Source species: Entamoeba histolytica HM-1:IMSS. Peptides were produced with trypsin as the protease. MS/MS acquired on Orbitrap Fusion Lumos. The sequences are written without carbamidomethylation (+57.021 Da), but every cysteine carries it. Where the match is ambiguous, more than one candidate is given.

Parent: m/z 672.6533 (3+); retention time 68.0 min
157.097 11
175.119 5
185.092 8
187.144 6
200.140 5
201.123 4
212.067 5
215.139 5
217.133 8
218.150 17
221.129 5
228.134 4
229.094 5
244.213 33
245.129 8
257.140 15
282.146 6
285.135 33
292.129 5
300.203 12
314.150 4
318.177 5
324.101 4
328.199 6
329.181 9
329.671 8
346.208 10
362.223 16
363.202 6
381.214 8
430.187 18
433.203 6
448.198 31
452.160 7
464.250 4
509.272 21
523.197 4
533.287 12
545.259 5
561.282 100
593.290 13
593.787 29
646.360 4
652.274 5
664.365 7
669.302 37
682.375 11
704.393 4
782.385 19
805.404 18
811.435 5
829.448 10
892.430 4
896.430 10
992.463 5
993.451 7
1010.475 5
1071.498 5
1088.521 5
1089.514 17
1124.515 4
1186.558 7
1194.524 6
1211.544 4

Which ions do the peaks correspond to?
[(218.150, "y2 +AK"), (346.208, "y3 +Q"), (509.272, "y4 +Y"), (669.302, "y5 +C"), (782.385, "y6 +L"), (896.430, "y7 +N"), (1010.475, "y8 +N"), (1124.515, "y9 +N"), (1211.544, "y10 +S"), (285.135, "b2 +HF"), (448.198, "b3 +Y"), (561.282, "b4 +L"), (329.671, "b5^2+ +P"), (805.404, "b6 +F"), (892.430, "b7 +S"), (200.140, "y2-H2O"), (201.123, "y2-NH3"), (328.199, "y3-H2O"), (329.181, "y3-NH3"), (652.274, "y5-NH3"), (993.451, "y8-NH3"), (1194.524, "y10-NH3"), (430.187, "b3-H2O"), (257.140, "a2"), (533.287, "a4"), (217.133, "internal PF-CO"), (228.134, "internal NL"), (229.094, "internal NN"), (245.129, "internal PF"), (292.129, "internal YQ"), (324.101, "internal CY"), (452.160, "internal CYQ"), (523.197, "internal CYQA")]

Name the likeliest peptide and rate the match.
HFYLPFSNNNLCYQAK
Assignment confidence: 99%

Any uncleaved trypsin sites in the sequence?
There are none.

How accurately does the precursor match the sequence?
Calculated m/z 672.6526 implies an error of +1.0 ppm.

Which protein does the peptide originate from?
Galactose-inhibitable lectin, putative (EHI_058330, C4M5G9), residues 213 to 228 (not unique: other genes encoding it, 1).